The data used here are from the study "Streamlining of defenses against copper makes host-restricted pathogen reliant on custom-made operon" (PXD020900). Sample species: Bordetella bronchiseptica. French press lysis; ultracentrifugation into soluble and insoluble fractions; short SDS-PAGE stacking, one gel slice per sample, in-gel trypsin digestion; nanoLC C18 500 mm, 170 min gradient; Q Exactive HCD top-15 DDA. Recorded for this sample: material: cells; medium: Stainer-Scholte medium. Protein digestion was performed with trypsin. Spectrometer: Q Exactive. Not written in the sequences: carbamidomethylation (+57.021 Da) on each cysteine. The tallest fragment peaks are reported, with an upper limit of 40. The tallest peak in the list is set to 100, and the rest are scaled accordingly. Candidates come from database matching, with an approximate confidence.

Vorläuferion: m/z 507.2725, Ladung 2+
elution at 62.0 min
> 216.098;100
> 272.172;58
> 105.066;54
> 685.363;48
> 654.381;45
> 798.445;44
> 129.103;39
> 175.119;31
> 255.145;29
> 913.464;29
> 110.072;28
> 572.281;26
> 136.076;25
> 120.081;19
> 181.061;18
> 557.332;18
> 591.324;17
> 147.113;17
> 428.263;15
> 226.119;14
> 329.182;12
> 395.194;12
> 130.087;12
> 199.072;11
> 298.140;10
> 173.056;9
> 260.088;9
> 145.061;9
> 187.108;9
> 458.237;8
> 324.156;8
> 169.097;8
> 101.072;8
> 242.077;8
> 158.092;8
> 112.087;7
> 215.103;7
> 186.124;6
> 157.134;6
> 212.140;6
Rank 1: SQILNGEPR (prob. 99%)
Intensity explained: 46%
Species: Bordetella bronchiseptica
Measured neutral mass: 1012.530 Da
Matched peaks:
- y1, 175.12
- y2, 272.17
- y4, 458.24
- y5, 572.28
- y6, 685.36
- y7, 798.45
- b2, 216.10
- b3, 329.18
- y1-NH3, 158.09
- y2-NH3, 255.15
- b2-NH3, 199.07
- imm Q, 101.07
- imm R-NH3, 112.09